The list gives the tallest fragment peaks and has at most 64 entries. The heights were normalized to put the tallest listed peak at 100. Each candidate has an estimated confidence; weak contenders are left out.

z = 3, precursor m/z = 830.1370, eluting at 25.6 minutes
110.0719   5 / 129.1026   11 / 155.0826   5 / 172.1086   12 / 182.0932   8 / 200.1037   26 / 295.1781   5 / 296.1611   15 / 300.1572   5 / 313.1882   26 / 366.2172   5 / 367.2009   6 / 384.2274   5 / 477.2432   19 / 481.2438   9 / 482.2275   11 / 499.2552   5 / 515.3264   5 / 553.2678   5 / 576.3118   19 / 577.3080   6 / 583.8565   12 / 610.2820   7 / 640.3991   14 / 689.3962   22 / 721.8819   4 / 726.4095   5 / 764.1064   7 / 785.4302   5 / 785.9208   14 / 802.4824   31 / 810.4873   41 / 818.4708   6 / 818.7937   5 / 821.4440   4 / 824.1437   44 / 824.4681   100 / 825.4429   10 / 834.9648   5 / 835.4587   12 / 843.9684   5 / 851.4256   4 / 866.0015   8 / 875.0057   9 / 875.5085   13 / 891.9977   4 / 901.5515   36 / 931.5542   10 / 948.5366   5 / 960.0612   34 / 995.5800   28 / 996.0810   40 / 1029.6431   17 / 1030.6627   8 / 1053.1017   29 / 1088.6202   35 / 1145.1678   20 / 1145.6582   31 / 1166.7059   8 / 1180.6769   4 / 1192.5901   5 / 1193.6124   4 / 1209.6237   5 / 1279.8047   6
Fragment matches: y5 (477.2432), y6 (576.3118), y7 (689.3962), y8 (802.4824), y9 (901.5515), y10 (1029.6431), y10 2+ (515.3264), y11 (1166.7059), y11 2+ (583.8565), y12 (1279.8047), y12 2+ (640.3991), y15 2+ (810.4873), y16 2+ (875.0057), y17 2+ (931.5542), y18 2+ (960.0612), y19 2+ (995.5800), y20 2+ (1053.1017), y21 2+ (1088.6202), y22 2+ (1145.1678), y23 2+ (1180.6769), b2 (200.1037), b3 (313.1882), b4 (384.2274), b5 (499.2552), b12 (1209.6237), b16 2+ (843.9684), y16-H2O 2+ (866.0015), b2-H2O (182.0932), b3-H2O (295.1781), b3-NH3 (296.1611), b4-H2O (366.2172), b4-NH3 (367.2009), b5-H2O (481.2438), b5-NH3 (482.2275), b6-NH3 (553.2678), b7-NH3 (610.2820), b9-H2O (851.4256), b12-NH3 (1192.5901), b15-H2O 2+ (785.4302), b15-NH3 2+ (785.9208), b16-H2O 2+ (834.9648), b16-NH3 2+ (835.4587), b17-NH3 2+ (891.9977), b18-NH3 2+ (948.5366), a2 (172.1086), parent-H2O 3+ (824.1437), parent-NH3 3+ (824.4681), internal LAD (300.1572), immonium H (110.0719), y16 2+ M+1 (875.5085), y19 2+ M+1 (996.0810)
Candidate: QALADAGLEPKDIHKVILVGGSTR, 0.50; else QALADAGLEPKDIHKVLLVGGSTR, 0.50
Neutral mass: 2487.389 Da

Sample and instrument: The biological material was derived from Desulfofundulus sp. TPOSR. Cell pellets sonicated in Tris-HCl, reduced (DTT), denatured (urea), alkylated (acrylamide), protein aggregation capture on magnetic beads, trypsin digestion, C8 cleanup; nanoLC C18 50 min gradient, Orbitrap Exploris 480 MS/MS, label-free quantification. Recorded for this sample: strain: TPOSR (DSM 110707); genome: GCF_011393055.1; material: cells; treatment: lactate (20 mM) as electron donor; time: mid-exponential phase. The protease used was trypsin. Fragmentation by HCD; spectra measured on Orbitrap Exploris 480.